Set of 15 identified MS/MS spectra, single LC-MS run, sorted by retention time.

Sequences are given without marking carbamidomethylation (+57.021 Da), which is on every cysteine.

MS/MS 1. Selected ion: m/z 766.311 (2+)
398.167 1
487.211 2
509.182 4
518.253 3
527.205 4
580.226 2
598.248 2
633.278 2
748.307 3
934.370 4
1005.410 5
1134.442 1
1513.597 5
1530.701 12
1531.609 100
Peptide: GPDQEAGEDDGAGEGK (confidence 0.90)
Calculated monoisotopic mass: 1530.6070 Da; Explained intensity: 85%; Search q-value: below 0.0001; Source protein: Cytochrome bd ubiquinol oxidase subunit I (Amuc_1695, B2UM69)
Marked peaks:
518.253: y6
633.278: y7
748.307: y8
934.370: y10
1005.410: y11
1134.442: y12
398.167: b4
527.205: b5
598.248: b6
580.226: b6-H2O
1531.609: precursor

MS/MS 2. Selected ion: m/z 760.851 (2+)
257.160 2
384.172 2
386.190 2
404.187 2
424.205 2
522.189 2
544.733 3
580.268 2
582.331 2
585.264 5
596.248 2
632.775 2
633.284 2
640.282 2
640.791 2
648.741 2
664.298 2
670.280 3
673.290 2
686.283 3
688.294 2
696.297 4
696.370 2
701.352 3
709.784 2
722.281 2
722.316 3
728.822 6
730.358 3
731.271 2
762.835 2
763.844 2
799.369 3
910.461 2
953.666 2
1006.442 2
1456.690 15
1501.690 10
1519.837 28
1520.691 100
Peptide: LQSADHFHYM(ox)QK (confidence 0.90)
Calculated monoisotopic mass: 1519.6878 Da; Explained intensity: 7%; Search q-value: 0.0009; Source protein: Glycoside hydrolase family 57 (Amuc_1868, B2UN71)
Marked peaks:
585.264: y4
722.316: y5
1006.442: y7
640.282: y10++
799.369: b7
257.160: y2-H2O

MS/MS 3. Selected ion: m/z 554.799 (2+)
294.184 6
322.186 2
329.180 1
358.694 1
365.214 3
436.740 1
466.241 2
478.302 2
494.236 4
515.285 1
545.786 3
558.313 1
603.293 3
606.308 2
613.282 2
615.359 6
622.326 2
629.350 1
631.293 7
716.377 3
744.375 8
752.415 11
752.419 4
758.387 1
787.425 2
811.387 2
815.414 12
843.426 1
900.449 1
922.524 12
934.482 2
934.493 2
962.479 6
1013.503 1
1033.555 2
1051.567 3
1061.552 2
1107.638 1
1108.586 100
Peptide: GEGIHHIAFK (confidence 0.99)
Calculated monoisotopic mass: 1107.5825 Da; Explained intensity: 82%; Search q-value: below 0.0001; Source protein: Methylmalonyl-CoA epimerase (Amuc_0200, B2UM95)
Marked peaks:
294.184: y2
365.214: y3
478.302: y4
615.359: y5
752.419: y6
922.524: y8
1051.567: y9
494.236: b5
631.293: b6
744.375: b7
815.414: b8
962.479: b9
1033.555: y9-H2O
613.282: b6-H2O
466.241: a5
934.482: a9
545.786: precursor-H2O++
1108.586: precursor
322.186: int HIA

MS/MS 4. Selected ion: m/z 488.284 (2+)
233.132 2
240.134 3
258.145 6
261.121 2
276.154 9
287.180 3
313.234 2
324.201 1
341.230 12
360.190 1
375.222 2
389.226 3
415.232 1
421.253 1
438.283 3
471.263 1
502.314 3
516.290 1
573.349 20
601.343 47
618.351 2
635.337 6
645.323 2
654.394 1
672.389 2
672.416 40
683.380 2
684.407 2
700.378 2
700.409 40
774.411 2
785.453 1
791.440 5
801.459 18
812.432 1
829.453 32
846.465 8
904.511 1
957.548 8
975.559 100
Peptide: ALRPYVEK (confidence 0.99)
Calculated monoisotopic mass: 974.5549 Da; Explained intensity: 89%; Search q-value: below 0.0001; Source protein: Large ribosomal subunit protein bL17 (rplQ, B2UL54)
Marked peaks:
276.154: y2
375.222: y3
635.337: y5
791.440: y6
904.511: y7
341.230: b3
438.283: b4
601.343: b5
700.409: b6
829.453: b7
415.232: b7++
258.145: y2-H2O
774.411: y6-NH3
324.201: b3-NH3
421.253: b4-NH3
683.380: b6-NH3
812.432: b7-NH3
313.234: a3
573.349: a5
672.416: a6
801.459: a7
975.559: precursor
261.121: int PY
360.190: int PYV
516.290: int RPYV

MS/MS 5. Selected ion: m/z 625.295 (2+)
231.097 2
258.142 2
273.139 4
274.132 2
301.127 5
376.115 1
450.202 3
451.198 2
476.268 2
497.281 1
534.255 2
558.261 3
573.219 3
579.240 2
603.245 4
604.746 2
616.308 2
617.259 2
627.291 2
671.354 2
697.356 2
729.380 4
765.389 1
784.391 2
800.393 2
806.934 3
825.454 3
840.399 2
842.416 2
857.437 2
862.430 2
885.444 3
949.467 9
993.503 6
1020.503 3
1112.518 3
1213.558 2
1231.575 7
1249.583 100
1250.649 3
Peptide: HYSGLIEGMDK (confidence 0.99)
Calculated monoisotopic mass: 1248.5809 Da; Explained intensity: 65%; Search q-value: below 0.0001; Source protein: Sulfatase (Amuc_1655, B2UM30)
Marked peaks:
450.202: y4
579.240: y5
862.430: y8
949.467: y9
1112.518: y10
301.127: b2
558.261: b5
671.354: b6
800.393: b7
273.139: a2
1249.583: precursor
Apparently also in the isolation window: SDQRPLSTPGTGAAPVHAGSLPQPR, charge 4, m/z 625.08; its peaks: y4 497.281, b6 697.356, b7 784.391, y8 825.454, b8 885.444

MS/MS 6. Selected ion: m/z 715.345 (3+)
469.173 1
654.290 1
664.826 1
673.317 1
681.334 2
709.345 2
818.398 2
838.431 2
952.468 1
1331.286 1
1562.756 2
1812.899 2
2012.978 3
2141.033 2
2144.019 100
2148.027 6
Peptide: MAEHIVHLCTDEELYRK (confidence 0.90)
Calculated monoisotopic mass: 2143.0190 Da; Explained intensity: 91%; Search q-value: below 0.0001; Source protein: starch synthase (Amuc_1869, B2UN72)
Marked peaks:
952.468: y7
1562.756: y12
838.431: y13++
1812.899: y14
2012.978: y16
681.334: b6
818.398: b7
654.290: b11++
709.345: precursor-H2O+++
2144.019: precursor

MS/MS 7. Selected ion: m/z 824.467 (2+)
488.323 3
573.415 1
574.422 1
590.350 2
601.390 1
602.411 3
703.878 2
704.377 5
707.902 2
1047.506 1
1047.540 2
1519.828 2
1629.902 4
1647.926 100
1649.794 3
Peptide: KIFVIVQDDKDLSK (confidence 0.90)
Calculated monoisotopic mass: 1646.9243 Da; Explained intensity: 85%; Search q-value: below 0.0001; Source protein: Transcription termination/antitermination protein NusA (nusA, B2UQQ4)
Marked peaks:
590.350: y5
1047.540: y9
703.878: y12++
1519.828: y13
488.323: b4
707.902: b12++
1647.926: precursor

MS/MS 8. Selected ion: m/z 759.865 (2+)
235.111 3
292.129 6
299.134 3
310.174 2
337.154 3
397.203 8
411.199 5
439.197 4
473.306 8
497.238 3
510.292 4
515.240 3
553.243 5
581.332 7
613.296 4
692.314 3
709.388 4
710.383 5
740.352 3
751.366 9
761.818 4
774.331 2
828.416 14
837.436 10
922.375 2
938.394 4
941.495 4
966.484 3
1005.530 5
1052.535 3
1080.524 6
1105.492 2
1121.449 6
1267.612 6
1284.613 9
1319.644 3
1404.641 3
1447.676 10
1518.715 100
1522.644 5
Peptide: AYGFNEQQALSYK (confidence 0.99)
Calculated monoisotopic mass: 1517.7151 Da; Explained intensity: 67%; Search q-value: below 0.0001; Source protein: Lipolytic protein G-D-S-L family (Amuc_1259, B2URJ9)
Marked peaks:
310.174: y2
397.203: y3
510.292: y4
581.332: y5
709.388: y6
837.436: y7
966.484: y8
1080.524: y9
1284.613: y11
1447.676: y12
235.111: b2
292.129: b3
439.197: b4
553.243: b5
938.394: b8
1267.612: y11-NH3
1105.492: b10-NH3
411.199: a4
1518.715: precursor
Apparently also in the isolation window: TVENADGNFVVLNK, charge 2, m/z 760.39; its peaks: y4 473.306, b5 515.240, y9 1005.530, y12 1319.644

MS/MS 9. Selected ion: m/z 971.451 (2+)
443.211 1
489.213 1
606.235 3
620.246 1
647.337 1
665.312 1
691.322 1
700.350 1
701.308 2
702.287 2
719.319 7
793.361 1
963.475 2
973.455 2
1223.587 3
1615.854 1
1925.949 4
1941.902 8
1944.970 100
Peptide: ITNCMVPYAVQSSDTAGK (confidence 0.90)
Calculated monoisotopic mass: 1940.8972 Da; Explained intensity: 20%; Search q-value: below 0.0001; Source protein: Cardiolipin synthase (Amuc_2033, B2UP72)
Marked peaks:
665.312: y7
793.361: y8
963.475: y10
1223.587: y12
489.213: b4
620.246: b5
719.319: b6
701.308: b6-H2O
702.287: b6-NH3
691.322: a6
1941.902: precursor

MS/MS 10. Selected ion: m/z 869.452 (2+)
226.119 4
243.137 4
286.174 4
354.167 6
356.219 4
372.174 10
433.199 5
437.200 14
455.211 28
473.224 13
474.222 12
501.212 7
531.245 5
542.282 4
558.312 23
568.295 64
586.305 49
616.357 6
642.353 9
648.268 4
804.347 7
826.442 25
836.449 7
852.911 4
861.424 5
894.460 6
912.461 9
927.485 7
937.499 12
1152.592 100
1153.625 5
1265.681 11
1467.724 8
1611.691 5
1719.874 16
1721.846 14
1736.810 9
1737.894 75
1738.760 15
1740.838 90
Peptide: ELETLPQTPSPGELAR (confidence 0.90)
Calculated monoisotopic mass: 1736.8945 Da; Explained intensity: 63%; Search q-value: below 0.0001; Source protein: Ribonuclease R (rnr, B2UQL2)
Marked peaks:
642.353: y6
826.442: y8
927.485: y9
1152.592: y11
1265.681: y12
243.137: b2
372.174: b3
473.224: b4
586.305: b5
912.461: b8
354.167: b3-H2O
455.211: b4-H2O
568.295: b5-H2O
894.460: b8-H2O
558.312: a5
1737.894: precursor
226.119: int PQ

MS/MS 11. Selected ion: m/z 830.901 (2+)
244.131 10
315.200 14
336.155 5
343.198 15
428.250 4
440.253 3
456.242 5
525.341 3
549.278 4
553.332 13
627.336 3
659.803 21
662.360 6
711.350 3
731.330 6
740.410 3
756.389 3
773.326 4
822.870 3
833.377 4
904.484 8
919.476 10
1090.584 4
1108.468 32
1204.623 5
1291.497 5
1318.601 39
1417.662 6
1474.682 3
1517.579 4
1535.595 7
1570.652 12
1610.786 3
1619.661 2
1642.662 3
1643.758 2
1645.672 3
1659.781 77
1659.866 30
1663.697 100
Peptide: SVGVPIPCFCYHPK (confidence 0.90)
Calculated monoisotopic mass: 1659.7902 Da; Explained intensity: 33%; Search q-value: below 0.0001; Source protein: Ferredoxin (Amuc_1611, B2ULY7)
Marked peaks:
1108.468: y8
1318.601: y10
659.803: y10++
1474.682: y12
244.131: b3
343.198: b4
440.253: b5
553.332: b6
1417.662: b12
315.200: a4
525.341: a6
Apparently also in the isolation window: GIGEVNSVEIIYNPR, charge 2, m/z 830.44; its peaks: b5 456.242, y4 549.278, y5 662.360, b8 756.389, y7 904.484, y9 1090.584, y10 1204.623

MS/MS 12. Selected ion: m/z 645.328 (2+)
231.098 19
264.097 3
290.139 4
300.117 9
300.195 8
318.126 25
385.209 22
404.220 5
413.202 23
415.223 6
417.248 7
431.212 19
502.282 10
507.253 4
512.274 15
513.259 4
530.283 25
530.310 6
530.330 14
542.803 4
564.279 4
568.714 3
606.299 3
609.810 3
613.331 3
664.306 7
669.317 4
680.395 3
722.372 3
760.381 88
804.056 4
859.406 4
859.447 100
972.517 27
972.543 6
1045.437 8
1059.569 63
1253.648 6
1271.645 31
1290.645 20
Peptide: TESLVDDILER (confidence 0.99)
Calculated monoisotopic mass: 1288.6511 Da; Explained intensity: 68%; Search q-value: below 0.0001; Source protein: RNA helicase (Amuc_0452, B2UNH8)
Marked peaks:
417.248: y3
530.330: y4
760.381: y6
859.447: y7
972.543: y8
1059.569: y9
231.098: b2
318.126: b3
431.212: b4
530.283: b5
300.117: b3-H2O
413.202: b4-H2O
512.274: b5-H2O
290.139: a3
300.195: int SLV

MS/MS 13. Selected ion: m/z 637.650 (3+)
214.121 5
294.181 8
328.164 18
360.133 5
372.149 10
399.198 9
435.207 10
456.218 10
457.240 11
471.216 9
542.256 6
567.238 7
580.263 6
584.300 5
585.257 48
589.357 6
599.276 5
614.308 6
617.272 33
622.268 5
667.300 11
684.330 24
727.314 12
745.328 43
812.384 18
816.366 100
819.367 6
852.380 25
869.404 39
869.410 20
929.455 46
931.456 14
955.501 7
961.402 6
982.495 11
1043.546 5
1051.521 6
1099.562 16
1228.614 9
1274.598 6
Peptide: NVNAGEVQGLLAQCYFK (confidence 0.99)
Calculated monoisotopic mass: 1909.9356 Da; Explained intensity: 74%; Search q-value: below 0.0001; Source protein: Tetratricopeptide TPR_2 repeat protein (Amuc_0544, B2UP12)
Marked peaks:
294.181: y2
457.240: y3
617.272: y4
745.328: y5
816.366: y6
929.455: y7
1099.562: y9
614.308: y10++
214.121: b2
328.164: b3
399.198: b4
456.218: b5
585.257: b6
684.330: b7
812.384: b8
869.410: b9
982.495: b10
667.300: b7-NH3
852.380: b9-NH3
360.133: int AQC
372.149: int NAGE

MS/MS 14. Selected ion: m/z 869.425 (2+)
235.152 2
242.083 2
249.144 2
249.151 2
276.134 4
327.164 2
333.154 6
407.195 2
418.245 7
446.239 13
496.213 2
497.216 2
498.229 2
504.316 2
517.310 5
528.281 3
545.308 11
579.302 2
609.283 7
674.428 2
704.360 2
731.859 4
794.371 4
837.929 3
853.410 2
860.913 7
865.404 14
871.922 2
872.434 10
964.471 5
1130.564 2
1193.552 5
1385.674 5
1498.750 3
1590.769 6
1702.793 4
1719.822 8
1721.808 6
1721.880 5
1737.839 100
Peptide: FQGLVNDVANALM(ox)DSK (confidence 0.99)
Calculated monoisotopic mass: 1736.8403 Da; Explained intensity: 74%; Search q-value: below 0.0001; Source protein: Elongation factor Ts (tsf, B2UPX5)
Marked peaks:
496.213: y4
609.283: y5
794.371: y7
865.404: y8
964.471: y9
1193.552: y11
731.859: y14++
1590.769: y15
276.134: b2
333.154: b3
446.239: b4
545.308: b5
528.281: b5-NH3
418.245: a4
517.310: a5
860.913: precursor-NH3++
1737.839: precursor

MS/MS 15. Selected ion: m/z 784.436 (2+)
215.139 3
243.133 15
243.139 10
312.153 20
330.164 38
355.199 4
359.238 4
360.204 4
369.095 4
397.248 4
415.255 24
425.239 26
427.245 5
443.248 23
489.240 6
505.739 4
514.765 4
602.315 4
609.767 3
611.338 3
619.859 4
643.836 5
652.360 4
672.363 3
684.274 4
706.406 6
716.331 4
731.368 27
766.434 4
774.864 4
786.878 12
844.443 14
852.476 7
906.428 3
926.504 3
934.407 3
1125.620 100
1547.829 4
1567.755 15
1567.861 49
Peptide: IESIPALLELENAR (confidence 0.99)
Calculated monoisotopic mass: 1566.8617 Da; Explained intensity: 75%; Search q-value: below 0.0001; Source protein: DNA mismatch repair protein MutL (mutL, B2ULE2)
Marked peaks:
489.240: y4
602.315: y5
731.368: y6
844.443: y7
1125.620: y10
619.859: y11++
243.133: b2
330.164: b3
443.248: b4
611.338: b6
312.153: b3-H2O
425.239: b4-H2O
706.406: b7-H2O
215.139: a2
415.255: a4
1567.861: precursor

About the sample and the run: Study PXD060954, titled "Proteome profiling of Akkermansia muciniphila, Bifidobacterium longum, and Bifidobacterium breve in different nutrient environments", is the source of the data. This one is from Akkermansia muciniphila ATCC BAA-835. Recorded for this sample: strain: ATCC BAA-835; treatment: monoculture; medium: BHI base medium; material: cell pellet; time: 24 h. Proteolysis: trypsin. Run on timsTOF Pro.